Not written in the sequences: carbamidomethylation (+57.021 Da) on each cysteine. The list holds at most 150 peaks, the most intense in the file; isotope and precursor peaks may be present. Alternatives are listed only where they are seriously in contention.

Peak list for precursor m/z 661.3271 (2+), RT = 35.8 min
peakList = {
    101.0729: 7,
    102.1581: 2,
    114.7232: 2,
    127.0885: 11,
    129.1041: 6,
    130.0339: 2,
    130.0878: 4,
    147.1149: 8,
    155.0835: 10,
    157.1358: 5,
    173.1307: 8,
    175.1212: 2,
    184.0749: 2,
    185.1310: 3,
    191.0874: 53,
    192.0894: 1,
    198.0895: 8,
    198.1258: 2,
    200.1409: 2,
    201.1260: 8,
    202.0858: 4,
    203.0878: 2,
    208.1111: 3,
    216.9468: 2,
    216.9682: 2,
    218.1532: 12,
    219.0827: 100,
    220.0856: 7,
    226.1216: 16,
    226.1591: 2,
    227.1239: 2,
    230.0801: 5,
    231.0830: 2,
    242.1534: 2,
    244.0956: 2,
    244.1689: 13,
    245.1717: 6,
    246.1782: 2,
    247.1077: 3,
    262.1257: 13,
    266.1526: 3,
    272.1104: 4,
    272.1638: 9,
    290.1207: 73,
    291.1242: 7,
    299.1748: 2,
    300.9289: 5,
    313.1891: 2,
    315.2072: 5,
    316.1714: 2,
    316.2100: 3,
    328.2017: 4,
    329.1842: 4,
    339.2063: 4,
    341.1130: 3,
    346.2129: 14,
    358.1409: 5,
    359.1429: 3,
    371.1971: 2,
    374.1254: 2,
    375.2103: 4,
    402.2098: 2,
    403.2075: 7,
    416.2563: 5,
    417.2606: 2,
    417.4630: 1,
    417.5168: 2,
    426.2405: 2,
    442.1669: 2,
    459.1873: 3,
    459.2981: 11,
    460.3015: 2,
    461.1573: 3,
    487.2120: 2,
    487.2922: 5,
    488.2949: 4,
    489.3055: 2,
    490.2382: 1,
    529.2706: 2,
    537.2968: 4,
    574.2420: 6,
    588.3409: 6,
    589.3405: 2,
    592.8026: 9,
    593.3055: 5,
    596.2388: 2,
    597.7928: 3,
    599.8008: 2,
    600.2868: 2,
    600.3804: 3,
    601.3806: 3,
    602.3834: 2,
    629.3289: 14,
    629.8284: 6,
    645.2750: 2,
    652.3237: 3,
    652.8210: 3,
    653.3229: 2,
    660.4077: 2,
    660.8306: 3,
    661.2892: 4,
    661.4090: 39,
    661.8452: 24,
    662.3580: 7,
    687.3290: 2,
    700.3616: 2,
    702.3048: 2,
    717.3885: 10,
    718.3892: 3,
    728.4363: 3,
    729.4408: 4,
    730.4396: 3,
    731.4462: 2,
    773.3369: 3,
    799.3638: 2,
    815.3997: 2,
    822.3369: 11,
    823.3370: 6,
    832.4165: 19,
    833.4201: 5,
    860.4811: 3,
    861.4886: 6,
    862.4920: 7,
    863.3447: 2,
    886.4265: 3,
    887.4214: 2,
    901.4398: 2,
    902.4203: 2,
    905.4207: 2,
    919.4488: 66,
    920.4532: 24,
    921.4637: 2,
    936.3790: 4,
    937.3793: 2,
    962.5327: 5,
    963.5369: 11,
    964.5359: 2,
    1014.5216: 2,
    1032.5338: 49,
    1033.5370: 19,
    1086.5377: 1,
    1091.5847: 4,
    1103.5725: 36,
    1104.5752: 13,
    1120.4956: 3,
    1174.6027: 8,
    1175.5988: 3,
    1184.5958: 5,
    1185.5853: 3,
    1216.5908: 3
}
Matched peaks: imm Q (101.0729) | y1-H2O (129.1041) | y1-NH3 (130.0878) | y1 (147.1149) | b2-CH4SO (155.0835) | int. AL-CO (157.1358) | int. AL (185.1310) | a2 (191.0874) | a2+i (192.0894) | y2-H2O (200.1409) | y2-NH3 (201.1260) | y2 (218.1532) | b2 (219.0827) | b2+i (220.0856) | b3-CH4SO (226.1216) | b3-CH4SO+i (227.1239) | int. LQ (242.1534) | a3 (262.1257) | b3-H2O (272.1104) | int. ALS (272.1638) | b3 (290.1207) | b3+i (291.1242) | int. LQA (313.1891) | y3-H2O (328.2017) | y3-NH3 (329.1842) | b4-CH4SO (339.2063) | y3 (346.2129) | int. ELQ (371.1971) | int. DEE (374.1254) | a4 (375.2103) | b4 (403.2075) | b5-CH4SO (426.2405) | y4 (459.2981) | y4+i (460.3015) | int. SDEE (461.1573) | int. DEEL (487.2120) | b5 (490.2382) | y5 (588.3409) | y5+i (589.3405) | prec-CH4SO²⁺ (629.3289) | prec-CH4SO²⁺+i (629.8284) | prec-H2O²⁺ (652.3237) | prec-H2O²⁺+i (652.8210) | prec-H2O²⁺+2i (653.3229) | y6-NH3 (700.3616) | y6 (717.3885) | y6+i (718.3892) | y7 (832.4165) | y7+i (833.4201) | y8-H2O (901.4398) | y8-NH3 (902.4203) | y8 (919.4488) | y8+i (920.4532) | y8+2i (921.4637) | y9-H2O (1014.5216) | y9 (1032.5338) | y9+i (1033.5370) | y10-NH3 (1086.5377) | y10 (1103.5725) | y10+i (1104.5752) | y11 (1174.6027) | y11+i (1175.5988)
Putative peptide: M(ox)AALSDEELQAK 0.99
Bond coverage: 11 of 11
From protein: Protein translocase subunit SecA (secA, A0AAW9JZ44)
Location: 33-44
Taxon: Carnobacterium maltaromaticum

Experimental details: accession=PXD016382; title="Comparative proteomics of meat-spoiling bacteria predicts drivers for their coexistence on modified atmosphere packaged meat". Sample details: material: bacterial cells; medium: meat simulation medium; time: exponential growth phase. The proteins were cleaved with trypsin. Run on Q Exactive HF-X, fragmented with HCD.